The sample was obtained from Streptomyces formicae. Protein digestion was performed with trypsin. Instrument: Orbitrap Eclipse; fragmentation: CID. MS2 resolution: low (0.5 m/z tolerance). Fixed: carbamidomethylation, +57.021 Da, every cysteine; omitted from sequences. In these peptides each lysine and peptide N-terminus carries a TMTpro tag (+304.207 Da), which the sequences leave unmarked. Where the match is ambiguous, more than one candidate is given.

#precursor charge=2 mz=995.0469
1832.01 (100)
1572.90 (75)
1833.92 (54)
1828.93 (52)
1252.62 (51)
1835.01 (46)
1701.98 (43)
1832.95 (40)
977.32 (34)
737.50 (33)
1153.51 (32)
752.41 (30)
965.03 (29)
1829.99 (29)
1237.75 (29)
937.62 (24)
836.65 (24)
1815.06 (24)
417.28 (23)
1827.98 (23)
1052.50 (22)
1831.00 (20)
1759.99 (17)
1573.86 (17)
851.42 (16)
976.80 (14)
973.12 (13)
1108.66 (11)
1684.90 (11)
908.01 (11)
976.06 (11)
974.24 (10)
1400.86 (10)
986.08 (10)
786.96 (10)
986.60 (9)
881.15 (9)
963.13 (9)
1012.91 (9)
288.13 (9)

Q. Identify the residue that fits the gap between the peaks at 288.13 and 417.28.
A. The separation is 129.15, consistent with glutamate (E) at residue mass 129.04.

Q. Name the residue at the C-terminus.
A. R, that is, arginine.

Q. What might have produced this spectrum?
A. KVTGNEYGDEIR (99%)

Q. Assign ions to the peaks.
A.
y(2): 288.13
y(3): 417.28
y(6): 752.41
y(9): 1052.50
y(10): 1153.51
y(11): 1252.62
b(1): 737.50
b(2): 836.65
b(3): 937.62
b(5): 1108.66
b(6): 1237.75
b(7): 1400.86
b(9): 1572.90
b(9)++: 786.96
b(10): 1701.98
b(10)++: 851.42
b(11): 1815.06
b(11)++: 908.01
b(4)-H2O: 976.80
b(10)-NH3: 1684.90
precursor-H2O++: 986.08
b(9) isotope: 1573.86

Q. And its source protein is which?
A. D-alanyl-D-alanine carboxypeptidase (KY5_2767c, A0A291Q8H2), residues 209 to 220.

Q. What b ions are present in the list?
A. b1, b2, b3, b5, b6, b7, b9, b10 and b11.

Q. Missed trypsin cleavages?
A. Total missed: 1 (after K1).